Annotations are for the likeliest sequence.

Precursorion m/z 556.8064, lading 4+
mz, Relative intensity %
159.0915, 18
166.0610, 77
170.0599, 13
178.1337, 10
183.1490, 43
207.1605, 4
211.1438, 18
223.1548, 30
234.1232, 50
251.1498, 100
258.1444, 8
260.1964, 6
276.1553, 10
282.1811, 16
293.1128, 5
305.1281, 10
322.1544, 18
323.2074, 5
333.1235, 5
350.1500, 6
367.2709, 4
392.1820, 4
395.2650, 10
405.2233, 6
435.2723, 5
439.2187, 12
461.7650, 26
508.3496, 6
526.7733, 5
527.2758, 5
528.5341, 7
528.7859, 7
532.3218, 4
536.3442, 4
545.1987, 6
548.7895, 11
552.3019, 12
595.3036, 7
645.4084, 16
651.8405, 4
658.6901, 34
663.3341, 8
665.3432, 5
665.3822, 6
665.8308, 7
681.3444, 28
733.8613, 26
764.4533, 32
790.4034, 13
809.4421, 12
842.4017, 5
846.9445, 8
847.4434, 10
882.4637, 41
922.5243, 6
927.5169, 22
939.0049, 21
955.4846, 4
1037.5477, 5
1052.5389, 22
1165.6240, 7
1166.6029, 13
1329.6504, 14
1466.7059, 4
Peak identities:
183.1490: internal-PL-28
211.1438: internal-PL
223.1548: a2
251.1498: b2
258.1444: y2-18
276.1553: y2
282.1811: internal-PLA
293.1128: internal-YE
323.2074: b6(2+)
395.2650: internal-PLAL
405.2233: y6(2+)
435.2723: internal-ALLH
439.2187: y3
461.7650: y7(2+)
508.3496: internal-PLALL
527.2758: y12(3+)
528.5341: y17(4+)
528.7859: y17(4+) iso1
532.3218: b5
545.1987: internal-HYED
552.3019: y4
645.4084: b6
651.8405: b11(2+)
658.6901: y16(3+)
663.3341: y5-18
681.3444: y5
733.8613: y11(2+)
790.4034: y12(2+)
809.4421: y6
846.9445: y13(2+)
847.4434: y13(2+) iso1
882.4637: y14(2+)
922.5243: y7
939.0049: y15(2+)
1037.5477: y8
1166.6029: y9
1329.6504: y10
1466.7059: y11
Candidates, best first:
  IHPLALLHYEDLKELYEK (confidence 0.99)
Mods: none
Calculated mass: 2223.1940 Da
Explained intensity: 62%
From protein: Phosphoenolpyruvate synthase (ppsA, O67899)
Protein's organism: Aquifex aeolicus
Order taken from the database: E17-K18
Likely interfering peptide: WYVEYILK (2+, m/z 557.30): y2 260.1964, b2 350.1500, y4 536.3442, y5 665.3822, y6 764.4533, y7 927.5169

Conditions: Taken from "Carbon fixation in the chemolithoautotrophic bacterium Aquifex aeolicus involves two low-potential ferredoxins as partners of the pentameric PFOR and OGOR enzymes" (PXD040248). Species of origin: Aquifex aeolicus. Digestion: trypsin. Instrument: Q Exactive, HCD.